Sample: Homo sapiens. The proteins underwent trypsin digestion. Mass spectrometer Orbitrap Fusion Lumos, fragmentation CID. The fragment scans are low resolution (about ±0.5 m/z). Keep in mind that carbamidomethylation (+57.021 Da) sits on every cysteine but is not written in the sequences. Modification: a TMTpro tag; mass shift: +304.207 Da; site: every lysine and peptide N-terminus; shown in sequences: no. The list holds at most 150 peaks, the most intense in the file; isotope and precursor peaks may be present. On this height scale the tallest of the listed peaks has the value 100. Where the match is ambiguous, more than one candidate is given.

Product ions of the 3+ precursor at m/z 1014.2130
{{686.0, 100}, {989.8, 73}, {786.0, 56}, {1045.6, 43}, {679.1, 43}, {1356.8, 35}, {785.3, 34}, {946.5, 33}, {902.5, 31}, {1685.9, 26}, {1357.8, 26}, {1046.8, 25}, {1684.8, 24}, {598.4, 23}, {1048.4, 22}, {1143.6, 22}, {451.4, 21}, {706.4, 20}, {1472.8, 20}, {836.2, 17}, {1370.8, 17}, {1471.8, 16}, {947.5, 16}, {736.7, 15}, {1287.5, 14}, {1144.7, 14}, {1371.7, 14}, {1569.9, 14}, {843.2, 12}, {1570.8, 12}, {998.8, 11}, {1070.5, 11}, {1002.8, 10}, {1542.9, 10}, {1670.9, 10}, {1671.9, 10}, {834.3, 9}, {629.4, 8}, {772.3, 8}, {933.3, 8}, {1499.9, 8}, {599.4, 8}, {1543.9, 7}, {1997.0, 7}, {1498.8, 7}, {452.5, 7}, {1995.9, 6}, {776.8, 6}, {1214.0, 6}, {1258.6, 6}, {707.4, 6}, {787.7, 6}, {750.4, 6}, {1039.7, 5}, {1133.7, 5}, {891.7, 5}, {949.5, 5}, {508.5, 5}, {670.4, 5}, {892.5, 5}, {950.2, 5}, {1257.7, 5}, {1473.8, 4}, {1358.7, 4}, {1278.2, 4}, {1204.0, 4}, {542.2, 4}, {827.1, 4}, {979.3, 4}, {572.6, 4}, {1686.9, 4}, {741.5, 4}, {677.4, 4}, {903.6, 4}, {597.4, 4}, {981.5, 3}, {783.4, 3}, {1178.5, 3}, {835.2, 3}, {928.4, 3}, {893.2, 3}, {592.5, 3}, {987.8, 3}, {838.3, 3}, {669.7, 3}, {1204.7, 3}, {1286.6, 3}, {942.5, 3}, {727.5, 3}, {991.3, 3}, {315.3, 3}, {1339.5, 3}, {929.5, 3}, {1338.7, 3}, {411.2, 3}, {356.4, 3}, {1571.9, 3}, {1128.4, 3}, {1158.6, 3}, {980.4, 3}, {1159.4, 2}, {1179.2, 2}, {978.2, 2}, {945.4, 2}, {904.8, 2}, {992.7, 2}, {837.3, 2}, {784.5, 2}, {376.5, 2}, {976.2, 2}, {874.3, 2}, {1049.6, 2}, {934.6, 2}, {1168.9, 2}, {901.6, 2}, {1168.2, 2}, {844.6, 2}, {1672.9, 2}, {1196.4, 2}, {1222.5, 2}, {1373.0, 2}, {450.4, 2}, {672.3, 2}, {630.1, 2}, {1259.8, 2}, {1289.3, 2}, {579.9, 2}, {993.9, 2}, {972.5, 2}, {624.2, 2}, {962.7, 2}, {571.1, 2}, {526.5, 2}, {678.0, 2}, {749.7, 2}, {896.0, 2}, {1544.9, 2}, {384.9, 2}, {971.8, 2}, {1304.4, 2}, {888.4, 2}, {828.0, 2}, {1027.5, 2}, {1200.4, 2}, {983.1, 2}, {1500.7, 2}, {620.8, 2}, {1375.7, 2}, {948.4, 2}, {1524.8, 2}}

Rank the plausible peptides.
ASENPVLQNIQADPTIVCTSFK
Assignment confidence: confident

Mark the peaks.
451.4 is y1 | 598.4 is y2 | 946.5 is y5 | 1045.6 is y6 | 1158.6 is y7 | 1356.8 is y9 | 679.1 is y9²⁺ | 1471.8 is y10 | 736.7 is y10²⁺ | 1542.9 is y11 | 772.3 is y11²⁺ | 1670.9 is y12 | 836.2 is y12²⁺ | 949.5 is y14²⁺ | 1070.5 is y16²⁺ | 1168.2 is y18²⁺ | 592.5 is b3 | 706.4 is b4 | 902.5 is b6 | 1143.6 is b8 | 1257.7 is b9 | 629.4 is b9²⁺ | 1370.8 is b10 | 686.0 is b10²⁺ | 1498.8 is b11 | 1569.9 is b12 | 785.3 is b12²⁺ | 1684.8 is b13 | 843.2 is b13²⁺ | 891.7 is b14²⁺ | 998.8 is b16²⁺ | 1048.4 is b17²⁺ | 989.8 is b16-H2O²⁺ | 452.5 is y1 iso1 | 599.4 is y2 iso1 | 707.4 is b4 iso1 | 903.6 is b6 iso1 | 947.5 is y5 iso1 | 1144.7 is b8 iso1 | 1357.8 is y9 iso1 | 1371.7 is b10 iso1 | 1499.9 is b11 iso1 | 1543.9 is y11 iso1 | 1570.8 is b12 iso1 | 1671.9 is y12 iso1 | 1685.9 is b13 iso1

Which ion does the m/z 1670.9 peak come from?
The peak at m/z 1670.9 is assigned to y12, which represents the last 12 residues (QADPTIVCTSFK), charge 1+.

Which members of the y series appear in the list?
y1, y2, y5, y6, y7, y9, y10, y11, y12, y14, y16 and y18.

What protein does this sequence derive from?
Peptidylprolyl isomerase domain and WD repeat-containing protein 1 (PPWD1, Q96BP3), residues 423 to 444.

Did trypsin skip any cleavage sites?
It has none.